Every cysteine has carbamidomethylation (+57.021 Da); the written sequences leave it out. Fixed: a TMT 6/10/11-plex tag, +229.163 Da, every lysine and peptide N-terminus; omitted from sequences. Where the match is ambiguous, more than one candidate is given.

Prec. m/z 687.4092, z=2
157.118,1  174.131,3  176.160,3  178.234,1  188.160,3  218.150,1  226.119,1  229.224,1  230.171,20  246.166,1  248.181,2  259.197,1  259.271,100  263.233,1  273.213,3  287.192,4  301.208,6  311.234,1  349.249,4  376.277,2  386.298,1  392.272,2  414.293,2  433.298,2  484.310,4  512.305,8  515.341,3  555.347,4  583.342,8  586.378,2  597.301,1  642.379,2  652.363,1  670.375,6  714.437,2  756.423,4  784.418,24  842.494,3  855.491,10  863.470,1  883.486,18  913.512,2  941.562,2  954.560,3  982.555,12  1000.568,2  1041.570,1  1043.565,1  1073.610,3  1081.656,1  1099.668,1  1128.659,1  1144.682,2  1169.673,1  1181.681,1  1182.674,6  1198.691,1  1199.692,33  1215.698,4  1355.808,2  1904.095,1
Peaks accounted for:
ion	m/z
intact tag	230.17
a1+	273.21
b1+	301.21
y1+	376.28
y5+	863.47
y7+	1073.61
Candidate peptides:
1) APLTEEQK (0.90)
Mods: only the fixed ones; Elemental formula: C55[13C]8H106N12[15N]2O19; Theoretical neutral mass: 1372.7968 Da; Precursor error: +5.1 ppm; Intensity explained: 10%; Bonds covered: 3 of 7; Protein: Spore coat protein I (cotI, O34656); Residues: 300-307; Organism: Bacillus subtilis; Order not shown by the fragments: P2-L3, T4-Q7

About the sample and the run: The sample was prepared from Bacillus subtilis PY79. The sample: strain: PY79; material: mature spores; extract: high pH reversed-phase peptide fraction; fraction: 5. The sample was digested using trypsin. Data were collected on Orbitrap Fusion.